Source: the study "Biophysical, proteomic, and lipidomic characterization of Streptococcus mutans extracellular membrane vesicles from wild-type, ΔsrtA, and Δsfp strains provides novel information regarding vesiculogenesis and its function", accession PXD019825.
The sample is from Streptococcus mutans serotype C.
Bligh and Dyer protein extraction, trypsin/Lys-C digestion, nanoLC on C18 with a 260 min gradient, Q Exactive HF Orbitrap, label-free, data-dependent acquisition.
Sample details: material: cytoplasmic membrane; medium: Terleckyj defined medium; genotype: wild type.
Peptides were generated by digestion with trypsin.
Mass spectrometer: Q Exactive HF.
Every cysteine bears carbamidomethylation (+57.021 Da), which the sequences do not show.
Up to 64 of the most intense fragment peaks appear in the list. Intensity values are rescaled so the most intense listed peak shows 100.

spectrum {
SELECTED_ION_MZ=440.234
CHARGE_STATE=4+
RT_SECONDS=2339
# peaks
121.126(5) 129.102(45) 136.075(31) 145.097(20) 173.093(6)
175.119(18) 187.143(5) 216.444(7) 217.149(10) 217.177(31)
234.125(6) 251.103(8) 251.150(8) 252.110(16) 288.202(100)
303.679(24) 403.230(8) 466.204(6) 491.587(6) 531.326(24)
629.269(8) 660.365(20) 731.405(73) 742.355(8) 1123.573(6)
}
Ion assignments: 175.12: y1, 288.20: y2, 403.23: y3, 531.33: y4, 660.37: y5, 731.41: y6, 491.59: y12^3, 173.09: b2, 145.10: a2, 251.15: int(LH), 252.11: int(HN), 466.20: int(HNVD), 136.08: immonium Y
Peptide: ATLHNVDYIAEKDIR, probability 0.99
Elemental formula: C77H124N22O25
Monoisotopic mass: 1756.9108 Da
Bond coverage: 8 of 14
Protein: DNA ligase (ligA, Q8DT49)
Residues whose order the peaks leave open: A1-T2, H4-I9